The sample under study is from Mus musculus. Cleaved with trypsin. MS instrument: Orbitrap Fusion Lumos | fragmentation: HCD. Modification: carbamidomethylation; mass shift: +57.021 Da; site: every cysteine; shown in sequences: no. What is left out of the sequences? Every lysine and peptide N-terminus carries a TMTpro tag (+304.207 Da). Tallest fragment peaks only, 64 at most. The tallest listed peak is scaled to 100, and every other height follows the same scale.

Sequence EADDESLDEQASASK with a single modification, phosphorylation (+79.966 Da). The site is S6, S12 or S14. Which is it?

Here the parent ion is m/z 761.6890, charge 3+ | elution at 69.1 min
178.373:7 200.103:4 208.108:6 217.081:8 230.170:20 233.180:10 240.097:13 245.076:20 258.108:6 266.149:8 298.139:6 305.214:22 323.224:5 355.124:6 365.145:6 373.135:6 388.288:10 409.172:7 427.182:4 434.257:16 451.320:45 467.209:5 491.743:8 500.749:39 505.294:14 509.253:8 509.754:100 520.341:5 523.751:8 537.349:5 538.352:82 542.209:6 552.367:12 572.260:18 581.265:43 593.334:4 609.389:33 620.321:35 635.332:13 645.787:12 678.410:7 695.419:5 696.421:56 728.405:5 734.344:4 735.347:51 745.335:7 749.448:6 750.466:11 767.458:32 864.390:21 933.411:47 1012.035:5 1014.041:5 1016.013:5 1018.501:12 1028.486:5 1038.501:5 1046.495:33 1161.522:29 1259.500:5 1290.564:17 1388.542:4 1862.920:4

The observation of y4 at 696.421, y5 at 767.458 and b8 at 1259.500 is consistent with S6 and inconsistent with S12. On the basis of y2 at 538.352, y3 at 609.389 and y4 at 696.421, the site that fits is S6, not S14. The position is S6, as in EADDES[Phospho]LDEQASASK.

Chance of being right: 99%
Peaks accounted for:
m/z 451.32: y1
m/z 538.35: y2
m/z 609.39: y3
m/z 696.42: y4
m/z 767.46: y5
m/z 434.26: b1
m/z 505.29: b2
m/z 620.32: b3
m/z 735.35: b4
m/z 864.39: b5
m/z 1259.50: b8
m/z 1388.54: b9
m/z 520.34: y2-H2O
m/z 678.41: y4-H2O
m/z 749.45: y5-H2O
m/z 933.41: b6-H3PO4
m/z 1046.50: b7-H3PO4
m/z 1161.52: b8-H3PO4
m/z 1290.56: b9-H3PO4
m/z 200.10: internal QA
m/z 217.08: internal DE-CO
m/z 240.10: internal EQ-H2O
m/z 245.08: internal DE
m/z 258.11: internal EQ
m/z 355.12: internal DEQ-H2O
m/z 373.14: internal DEQ
m/z 305.21: cleaved tag